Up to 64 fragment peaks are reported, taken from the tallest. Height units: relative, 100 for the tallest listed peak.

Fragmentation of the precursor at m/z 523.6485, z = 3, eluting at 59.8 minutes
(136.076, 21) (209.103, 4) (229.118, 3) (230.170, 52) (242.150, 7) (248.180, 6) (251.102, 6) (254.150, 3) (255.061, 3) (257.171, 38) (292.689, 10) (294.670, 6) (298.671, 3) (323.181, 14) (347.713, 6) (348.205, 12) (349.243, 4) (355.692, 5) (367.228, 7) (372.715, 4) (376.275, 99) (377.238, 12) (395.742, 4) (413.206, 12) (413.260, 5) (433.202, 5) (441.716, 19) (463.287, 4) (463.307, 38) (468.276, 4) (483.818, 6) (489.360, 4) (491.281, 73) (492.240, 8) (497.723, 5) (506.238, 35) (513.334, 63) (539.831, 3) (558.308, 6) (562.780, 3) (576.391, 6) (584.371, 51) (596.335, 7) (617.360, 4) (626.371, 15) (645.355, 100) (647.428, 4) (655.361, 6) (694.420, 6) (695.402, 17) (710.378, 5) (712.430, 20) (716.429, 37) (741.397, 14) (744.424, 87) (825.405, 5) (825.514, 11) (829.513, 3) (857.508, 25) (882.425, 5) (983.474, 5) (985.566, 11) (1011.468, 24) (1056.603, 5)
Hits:
1. [TMT6plex]-FNPGVLQAHK[TMT6plex] [very strong]
Calculated mass: 1567.9240 Da; Error: -0.2 ppm; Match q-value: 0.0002
Annotated peaks:
m/z 376.275: y1 +K[TMT6plex]
m/z 513.334: y2 +H
m/z 257.171: y2 2+
m/z 584.371: y3 +A
m/z 292.689: y3 2+
m/z 712.430: y4 +Q
m/z 825.514: y5 +L
m/z 413.260: y5 2+
m/z 539.831: y8 2+ +PGV
m/z 377.238: b1 +[TMT6plex]-F
m/z 491.281: b2 +N
m/z 645.355: b4 +PG
m/z 744.424: b5 +V
m/z 857.508: b6 +L
m/z 985.566: b7 +Q
m/z 1056.603: b8 +A
m/z 694.420: y4-H2O
m/z 695.402: y4-NH3
m/z 348.205: y4-NH3 2+
m/z 349.243: a1
m/z 463.287: a2
m/z 617.360: a4
m/z 716.429: a5
m/z 829.513: a6
m/z 209.103: internal AH
m/z 242.150: internal LQ
m/z 254.150: internal PGV
m/z 230.170: whole tag

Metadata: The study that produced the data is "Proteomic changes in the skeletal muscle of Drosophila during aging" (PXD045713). The sample originates from Drosophila melanogaster. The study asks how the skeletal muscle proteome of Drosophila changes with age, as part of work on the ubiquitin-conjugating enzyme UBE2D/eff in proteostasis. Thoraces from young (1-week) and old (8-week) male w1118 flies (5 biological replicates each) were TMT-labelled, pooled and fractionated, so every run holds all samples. The sample: run type: fraction series; strain: w1118; material: thorax (skeletal muscle), male; mixed conditions: age 1 week and 8 weeks; fraction: 9. The enzyme used for digestion was trypsin. The measurements used Orbitrap Fusion as the mass spectrometer and HCD for fragmentation.